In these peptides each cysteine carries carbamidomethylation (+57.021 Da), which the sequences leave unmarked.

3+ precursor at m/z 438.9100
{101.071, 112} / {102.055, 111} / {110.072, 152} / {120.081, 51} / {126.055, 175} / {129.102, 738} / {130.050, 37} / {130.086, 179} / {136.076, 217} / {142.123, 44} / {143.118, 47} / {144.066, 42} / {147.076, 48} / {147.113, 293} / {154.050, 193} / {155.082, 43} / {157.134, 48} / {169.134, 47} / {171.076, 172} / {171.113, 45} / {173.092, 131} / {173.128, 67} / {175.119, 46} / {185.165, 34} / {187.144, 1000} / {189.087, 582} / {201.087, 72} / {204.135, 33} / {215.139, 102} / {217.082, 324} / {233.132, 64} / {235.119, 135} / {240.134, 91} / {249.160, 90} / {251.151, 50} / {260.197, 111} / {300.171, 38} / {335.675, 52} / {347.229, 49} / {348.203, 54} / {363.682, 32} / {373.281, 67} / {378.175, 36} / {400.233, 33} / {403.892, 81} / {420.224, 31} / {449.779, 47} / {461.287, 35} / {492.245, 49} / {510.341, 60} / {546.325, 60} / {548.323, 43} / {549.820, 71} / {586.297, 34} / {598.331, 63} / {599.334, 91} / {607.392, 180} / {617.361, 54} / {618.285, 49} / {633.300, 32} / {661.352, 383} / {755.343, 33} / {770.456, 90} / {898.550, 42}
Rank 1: SEAEKYPHLIK 0.99
PTMs: none
Theoretical neutral mass: 1313.6980 Da
Error: +7.8 ppm
Explained intensity: 63%
Bonds covered: 8 of 10
Peak assignments: y3²⁺ 187.144; y1-H2O 129.102; a2 189.087; b2 217.082; y1 147.113; Imm-Y 136.076; y5 607.392; y1-NH3 130.086; Imm-H 110.072; internal-PH 235.119; internal-EA-CO 173.092; y2 260.197; Imm-E 102.055; y6 770.456; internal-EA 201.087; y9²⁺ 549.820; y3 373.281; y4 510.341; internal-PHL 348.203; internal-HL 251.151; internal-AEKY 492.245; y7²⁺ 449.779; y7 898.550; internal-PHLI 461.287

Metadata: Recorded for this sample: organism: SEM1b microbial consortium (Ruminiclostridium thermocellum, Coprothermobacter proteolyticus, Methanothermobacter thermautotrophicus and others); material: cells from culture; medium: spruce cellulose medium; time: 38 h. Proteins were subjected to digestion with trypsin. Which instrument and fragmentation? Q Exactive and HCD.